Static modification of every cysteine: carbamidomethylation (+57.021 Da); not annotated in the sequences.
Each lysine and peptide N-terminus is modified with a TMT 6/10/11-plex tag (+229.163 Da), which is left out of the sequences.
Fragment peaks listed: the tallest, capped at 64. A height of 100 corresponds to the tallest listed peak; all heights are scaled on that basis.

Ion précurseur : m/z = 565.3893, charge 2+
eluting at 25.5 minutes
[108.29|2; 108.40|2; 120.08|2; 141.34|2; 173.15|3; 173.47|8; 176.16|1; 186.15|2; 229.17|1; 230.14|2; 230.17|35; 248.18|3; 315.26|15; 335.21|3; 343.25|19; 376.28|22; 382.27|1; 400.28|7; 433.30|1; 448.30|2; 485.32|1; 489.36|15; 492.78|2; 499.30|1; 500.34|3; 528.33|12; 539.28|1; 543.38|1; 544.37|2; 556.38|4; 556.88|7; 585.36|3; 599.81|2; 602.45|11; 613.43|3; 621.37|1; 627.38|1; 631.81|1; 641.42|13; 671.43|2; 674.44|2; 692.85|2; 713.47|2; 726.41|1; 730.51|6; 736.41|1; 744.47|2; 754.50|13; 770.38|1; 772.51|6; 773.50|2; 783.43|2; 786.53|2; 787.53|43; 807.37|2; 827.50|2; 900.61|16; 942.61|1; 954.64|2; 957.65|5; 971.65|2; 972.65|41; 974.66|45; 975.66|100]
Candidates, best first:
- IGGAILK 80%
- LGGALLK 5%
Identified fragments, taking the likeliest candidate:
230.17 whole tag
315.26 a1
343.25 b1
376.28 y1
382.27 b2-H2O
400.28 b2
489.36 y2
500.34 a4
528.33 b4
556.38 p-H2O++
556.88 p-NH3++
602.45 y3
641.42 b5
713.47 y5-NH3
730.51 y5
754.50 b6
787.53 y6

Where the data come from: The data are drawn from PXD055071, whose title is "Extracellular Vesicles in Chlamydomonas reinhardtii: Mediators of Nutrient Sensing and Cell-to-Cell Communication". Sampled organism(s): Chlamydomonas reinhardtii. Sample details: material: extracellular vesicles from culture medium. Proteins were digested with trypsin. Precursors were fragmented using HCD; instrument: Orbitrap Fusion.